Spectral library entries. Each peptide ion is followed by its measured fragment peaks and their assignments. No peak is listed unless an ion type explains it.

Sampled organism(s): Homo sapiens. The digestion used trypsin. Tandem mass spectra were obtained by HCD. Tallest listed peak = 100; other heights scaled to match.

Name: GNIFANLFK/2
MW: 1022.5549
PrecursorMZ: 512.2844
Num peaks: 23
84.082 10 imm. K-NH3
86.097 100 imm. L/I
87.056 4 imm. N
120.081 33 imm. F
129.103 17 y1-H2O
130.087 7 y1-NH3
147.113 14 y1
155.046 14 b2-NH3
172.072 59 b2
186.088 7 int. AN
200.141 5 int. NI-CO
228.135 4 int. NI
257.162 7 a3
261.159 5 y4^2
285.158 7 b3
294.182 15 y2
299.171 11 int. ANL
333.157 16 int. FAN
407.263 6 y3
446.239 9 int. NIFA
521.308 8 y4
592.347 30 y5
739.416 33 y6
Conf.: firm